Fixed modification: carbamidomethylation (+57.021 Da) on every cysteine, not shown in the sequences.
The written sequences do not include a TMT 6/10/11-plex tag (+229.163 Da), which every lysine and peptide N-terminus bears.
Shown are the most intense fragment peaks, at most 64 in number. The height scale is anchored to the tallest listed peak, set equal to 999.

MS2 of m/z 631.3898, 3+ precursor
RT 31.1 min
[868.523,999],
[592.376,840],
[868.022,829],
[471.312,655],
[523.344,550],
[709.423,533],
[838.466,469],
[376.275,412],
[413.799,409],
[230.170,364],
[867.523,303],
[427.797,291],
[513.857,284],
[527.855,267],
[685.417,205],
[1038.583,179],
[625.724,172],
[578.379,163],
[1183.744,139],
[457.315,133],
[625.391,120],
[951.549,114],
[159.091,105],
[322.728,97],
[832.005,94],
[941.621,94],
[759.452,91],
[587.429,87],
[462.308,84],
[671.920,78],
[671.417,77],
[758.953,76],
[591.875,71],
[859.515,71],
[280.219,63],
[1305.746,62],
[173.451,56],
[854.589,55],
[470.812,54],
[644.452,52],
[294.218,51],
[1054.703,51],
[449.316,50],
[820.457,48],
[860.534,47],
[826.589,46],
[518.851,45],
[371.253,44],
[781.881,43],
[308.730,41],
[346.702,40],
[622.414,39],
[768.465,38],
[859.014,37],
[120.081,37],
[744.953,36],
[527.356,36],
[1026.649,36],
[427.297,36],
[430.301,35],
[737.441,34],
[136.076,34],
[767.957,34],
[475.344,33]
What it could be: {"KGPISIEWFK": 0.99}
Chemical formula: C83[13C]12H149N16[15N]3O20 | Theoretical neutral mass: 1891.1540 Da | Matched intensity: 60% | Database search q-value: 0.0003 | Order taken from the database: none
Fragment matches:
120.08  Imm-F
159.09  Imm-W
230.17  tag ion
294.22  b1^2+
322.73  b2^2+
346.70  y3-17^2+
371.25  b3^2+
376.28  y1
427.80  b4^2+
462.31  b5-18^2+
471.31  b5^2+
518.85  b6-18^2+
523.34  y2
527.86  b6^2+
587.43  b1
592.38  b7^2+
625.39  p-18^3+
625.72  p-18^3+ isotope
644.45  b2
685.42  b8^2+
709.42  y3
758.95  b9^2+
759.45  b9^2+ isotope
820.46  y4-18
826.59  a4
838.47  y4
854.59  b4
941.62  b5
951.55  y5
1038.58  y6
1054.70  b6
1183.74  b7
1305.75  y9

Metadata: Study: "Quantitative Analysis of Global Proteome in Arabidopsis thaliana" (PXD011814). The sample originates from Arabidopsis thaliana. Sample details: material: seedling. Protease: trypsin. Instrument and fragmentation method: Q Exactive, HCD.